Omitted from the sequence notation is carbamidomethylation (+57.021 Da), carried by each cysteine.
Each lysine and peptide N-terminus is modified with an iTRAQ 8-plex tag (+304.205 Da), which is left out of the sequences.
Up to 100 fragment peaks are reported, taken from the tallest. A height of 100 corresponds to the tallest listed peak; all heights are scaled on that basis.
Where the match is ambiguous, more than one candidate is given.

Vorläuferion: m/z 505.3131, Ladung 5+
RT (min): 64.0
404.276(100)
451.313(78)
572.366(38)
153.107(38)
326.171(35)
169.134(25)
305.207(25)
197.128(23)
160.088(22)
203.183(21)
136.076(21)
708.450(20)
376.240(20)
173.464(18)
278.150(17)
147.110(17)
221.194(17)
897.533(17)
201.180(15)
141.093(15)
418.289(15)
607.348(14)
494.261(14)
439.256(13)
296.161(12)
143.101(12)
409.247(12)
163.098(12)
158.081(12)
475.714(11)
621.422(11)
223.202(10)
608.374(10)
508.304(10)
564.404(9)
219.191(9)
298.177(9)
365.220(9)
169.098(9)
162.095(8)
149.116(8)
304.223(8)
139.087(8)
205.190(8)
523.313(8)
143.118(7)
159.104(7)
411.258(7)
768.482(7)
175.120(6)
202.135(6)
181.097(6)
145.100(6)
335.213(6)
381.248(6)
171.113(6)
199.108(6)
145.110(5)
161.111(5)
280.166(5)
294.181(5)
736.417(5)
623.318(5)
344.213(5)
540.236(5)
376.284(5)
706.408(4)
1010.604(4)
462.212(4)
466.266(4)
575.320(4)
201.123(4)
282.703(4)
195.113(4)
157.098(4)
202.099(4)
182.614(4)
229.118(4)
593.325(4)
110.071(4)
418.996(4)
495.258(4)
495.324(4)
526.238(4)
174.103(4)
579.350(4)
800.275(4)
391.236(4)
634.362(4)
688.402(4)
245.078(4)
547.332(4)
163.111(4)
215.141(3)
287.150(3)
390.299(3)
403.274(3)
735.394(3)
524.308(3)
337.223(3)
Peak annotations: 282.703 y(2)²⁺, 326.171 internal PVE, 376.284 a(1), 404.276 b(1), 411.258 internal IPVT, 451.313 y(1), 564.404 y(2), 572.366 b(3), 593.325 internal PVTPPT, 608.374 y(9)²⁺, 621.422 y(3), 708.450 y(4), 768.482 b(5), 897.533 b(6), 1010.604 b(7)
Plausible peptides:
- VPAPVEIPVTPPTLVSGLK, 99%
PTMs: only the fixed ones
Formula: C104[13C]14H200N26[15N]2O31
Intensity explained: 32%
Cleavages seen: 10 of 18
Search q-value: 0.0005
Neutral mass: 2521.529 Da
Stretches of unproven order: P2-A3, P4-V5, P8-T10, P11-V15

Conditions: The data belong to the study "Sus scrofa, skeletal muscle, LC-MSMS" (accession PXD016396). Organism(s): Sus scrofa domesticus. Experimental condition: run type: fraction series; strain: Duroc x Landrace x Large White crossbred; material: longissimus dorsi skeletal muscle; multiplexed diets: control (1.31% lysine), lysine deficiency (0.83% lysine), lysine rescue, pooled reference; fraction: 10. Protease for the digest: trypsin. Spectra were recorded on Orbitrap Fusion using HCD fragmentation.